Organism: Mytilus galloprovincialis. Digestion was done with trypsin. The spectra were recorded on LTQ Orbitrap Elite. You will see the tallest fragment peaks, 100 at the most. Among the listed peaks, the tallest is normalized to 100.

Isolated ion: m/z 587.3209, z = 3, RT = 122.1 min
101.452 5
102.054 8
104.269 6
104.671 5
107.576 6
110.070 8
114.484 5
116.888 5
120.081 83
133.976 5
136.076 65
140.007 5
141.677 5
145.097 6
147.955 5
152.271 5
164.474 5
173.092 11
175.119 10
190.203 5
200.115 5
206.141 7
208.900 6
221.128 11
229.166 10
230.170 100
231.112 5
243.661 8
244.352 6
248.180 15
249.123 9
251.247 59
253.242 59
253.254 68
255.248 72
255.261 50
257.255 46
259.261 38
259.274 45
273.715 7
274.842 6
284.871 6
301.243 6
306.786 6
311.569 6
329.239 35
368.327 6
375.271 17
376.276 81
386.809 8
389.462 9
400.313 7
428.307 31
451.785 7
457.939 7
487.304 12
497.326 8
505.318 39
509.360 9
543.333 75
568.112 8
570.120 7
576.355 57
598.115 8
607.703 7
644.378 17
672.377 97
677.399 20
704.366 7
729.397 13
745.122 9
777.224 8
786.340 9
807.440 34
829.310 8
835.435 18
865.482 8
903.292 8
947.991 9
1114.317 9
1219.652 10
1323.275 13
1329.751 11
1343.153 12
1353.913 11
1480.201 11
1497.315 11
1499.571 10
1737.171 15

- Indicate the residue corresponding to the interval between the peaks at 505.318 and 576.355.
  Peak-to-peak difference 71.037; matches alanine (A), residue mass 71.037.

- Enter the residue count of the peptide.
  11 residues long.

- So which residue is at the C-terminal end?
  K (lysine).

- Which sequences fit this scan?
  [TMT6plex]-VVN[Deamidated]EYTFTAEK[TMT6plex] [firm]

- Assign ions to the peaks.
  y(1) at 376.276; y(2) at 505.318; y(3) at 576.355; y(4) at 677.399; b(1) at 329.239; b(2) at 428.307; b(3) at 543.333; b(4) at 672.377; b(5) at 835.435; y(2)-H2O at 487.304; y(5)-NH3 at 807.440; a(1) at 301.243; a(2) at 400.313; a(4) at 644.378; Imm-E at 102.054; Imm-F at 120.081; Imm-Y at 136.076; cleaved tag at 230.170

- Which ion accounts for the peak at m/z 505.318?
  You are looking at y(2) at m/z 505.318, which corresponds to the last 2 residues (EK), charge 1+.

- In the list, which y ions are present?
  y1, y2, y3 and y4.

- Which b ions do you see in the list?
  b1, b2, b3, b4 and b5.